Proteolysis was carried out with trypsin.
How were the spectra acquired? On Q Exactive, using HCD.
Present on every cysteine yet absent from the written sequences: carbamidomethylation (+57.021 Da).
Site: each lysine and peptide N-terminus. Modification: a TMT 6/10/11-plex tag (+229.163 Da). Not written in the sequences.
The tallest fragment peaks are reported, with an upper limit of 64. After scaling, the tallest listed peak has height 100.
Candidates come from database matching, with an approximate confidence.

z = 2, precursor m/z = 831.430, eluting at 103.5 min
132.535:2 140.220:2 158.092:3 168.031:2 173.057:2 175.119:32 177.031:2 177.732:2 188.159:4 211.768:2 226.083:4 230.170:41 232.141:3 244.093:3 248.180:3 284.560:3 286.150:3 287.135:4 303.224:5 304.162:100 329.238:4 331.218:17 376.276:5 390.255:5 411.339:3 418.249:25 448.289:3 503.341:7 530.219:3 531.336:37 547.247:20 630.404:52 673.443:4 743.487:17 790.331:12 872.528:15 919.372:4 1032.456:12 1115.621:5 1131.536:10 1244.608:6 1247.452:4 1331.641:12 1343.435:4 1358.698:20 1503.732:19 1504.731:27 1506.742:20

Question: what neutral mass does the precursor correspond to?
Neutral mass = 2 × (m/z − 1.00728) = 1660.845 Da.

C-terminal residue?
Arginine, i.e. R.

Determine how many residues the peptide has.
It has 13 residues.

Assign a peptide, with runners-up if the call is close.
- TSLVIENEAGDER, probability 0.99

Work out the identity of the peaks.
158.092 y1-NH3; 173.057 int. GD; 175.119 y1; 226.083 int. EN-H2O; 230.170 whole tag; 244.093 int. EN; 286.150 y2-H2O; 287.135 y2-NH3; 303.224 a1; 304.162 y2; 331.218 b1; 390.255 a2; 418.249 b2; 503.341 a3; 530.219 y5-NH3; 531.336 b3; 547.247 y5; 630.404 b4; 743.487 b5; 790.331 y7; 872.528 b6; 919.372 y8; 1032.456 y9; 1115.621 b8; 1131.536 y10; 1244.608 y11; 1331.641 y12; 1358.698 b11

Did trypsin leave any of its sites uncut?
Missed cleavages: none.

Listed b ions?
b1, b2, b3, b4, b5, b6, b8 and b11.

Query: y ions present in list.
y1, y2, y5, y7, y8, y9, y10, y11 and y12.

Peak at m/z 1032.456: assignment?
m/z 1032.456, ion y9, the last 9 residues (IENEAGDER), charge 1+.